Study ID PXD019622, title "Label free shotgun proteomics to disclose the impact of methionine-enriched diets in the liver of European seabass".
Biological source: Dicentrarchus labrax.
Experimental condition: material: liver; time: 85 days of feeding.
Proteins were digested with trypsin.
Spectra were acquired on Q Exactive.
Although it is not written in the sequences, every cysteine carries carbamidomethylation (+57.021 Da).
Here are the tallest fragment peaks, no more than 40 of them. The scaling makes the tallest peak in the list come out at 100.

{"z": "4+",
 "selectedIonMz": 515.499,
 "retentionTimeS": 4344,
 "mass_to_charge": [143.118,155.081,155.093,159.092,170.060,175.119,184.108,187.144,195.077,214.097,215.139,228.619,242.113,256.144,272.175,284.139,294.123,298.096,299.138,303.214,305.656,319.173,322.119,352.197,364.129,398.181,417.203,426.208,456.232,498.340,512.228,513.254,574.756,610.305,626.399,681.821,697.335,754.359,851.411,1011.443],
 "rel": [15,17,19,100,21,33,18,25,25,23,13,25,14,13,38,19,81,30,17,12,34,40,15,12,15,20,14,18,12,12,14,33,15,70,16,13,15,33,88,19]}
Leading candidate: NPWWITIHCPGSPGHGSR 0.99
Modified residues: only the fixed ones
Matched intensity: 72%
Protein's organism: Dicentrarchus labrax
Neutral mass: 2057.967 Da
Peak assignments: 155.081 (internal PG) | 159.092 (Imm-W) | 175.119 (y1) | 184.108 (a2) | 187.144 (internal IT-28) | 195.077 (b2-17) | 215.139 (internal IT) | 228.619 (y4^2+) | 242.113 (internal PGS) | 256.144 (internal PW-28) | 284.139 (internal PW) | 298.096 (internal HC) | 305.656 (y6^2+) | 319.173 (y3) | 352.197 (internal TIH) | 398.181 (b3) | 417.203 (y9-18^2+) | 426.208 (y9^2+) | 456.232 (y4) | 512.228 (internal TIHC) | 513.254 (y5) | 574.756 (y11^2+) | 610.305 (y6) | 681.821 (b11^2+) | 754.359 (y8) | 851.411 (y9) | 1011.443 (y10)